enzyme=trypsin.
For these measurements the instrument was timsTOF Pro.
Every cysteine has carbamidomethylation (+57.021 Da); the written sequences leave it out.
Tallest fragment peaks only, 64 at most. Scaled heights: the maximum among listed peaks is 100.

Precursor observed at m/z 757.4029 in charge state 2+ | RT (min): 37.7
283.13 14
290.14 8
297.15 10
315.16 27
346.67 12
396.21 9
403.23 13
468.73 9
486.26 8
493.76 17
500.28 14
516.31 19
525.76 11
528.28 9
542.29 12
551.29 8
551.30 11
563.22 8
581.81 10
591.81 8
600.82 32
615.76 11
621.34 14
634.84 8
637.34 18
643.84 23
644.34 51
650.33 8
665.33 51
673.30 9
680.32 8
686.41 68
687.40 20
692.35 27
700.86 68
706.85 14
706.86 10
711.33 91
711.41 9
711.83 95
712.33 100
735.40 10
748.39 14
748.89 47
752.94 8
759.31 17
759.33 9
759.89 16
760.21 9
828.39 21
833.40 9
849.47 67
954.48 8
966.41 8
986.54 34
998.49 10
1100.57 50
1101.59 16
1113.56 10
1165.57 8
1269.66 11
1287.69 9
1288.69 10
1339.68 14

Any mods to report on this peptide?
No.

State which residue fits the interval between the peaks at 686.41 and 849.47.
Subtraction gives 163.06, which matches the residue mass of tyrosine (Y) (163.06).

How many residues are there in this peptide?
13 residues in total.

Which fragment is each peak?
* 290.14 = y2+
* 403.23 = y3+
* 516.31 = y4+
* 686.41 = y6+
* 849.47 = y7+
* 986.54 = y8+
* 493.76 = y8++
* 1100.57 = y9+
* 643.84 = y11++
* 700.86 = y12++
* 315.16 = b3+
* 528.28 = b5+
* 665.33 = b6+
* 828.39 = b7+
* 998.49 = b9+
* 1339.68 = b12+
* 591.81 = y10-NH3++
* 1269.66 = y11-NH3+
* 634.84 = y11-H2O++
* 692.35 = y12-NH3++
* 297.15 = b3-H2O+
* 396.21 = b4-H2O+
* 748.39 = parent-H2O++
* 748.89 = parent-NH3++

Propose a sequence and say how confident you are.
  INSVNHYGLLIDR (very high)

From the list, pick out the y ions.
y2, y3, y4, y6, y7, y8, y9, y11 and y12.

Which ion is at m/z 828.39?
Identity of m/z 828.39: b7+ - the first 7 residues (INSVNHY), charge 1+.

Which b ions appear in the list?
b3, b5, b6, b7, b9 and b12.

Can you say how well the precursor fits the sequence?
Theoretical m/z 757.4097; mass error -9.0 ppm.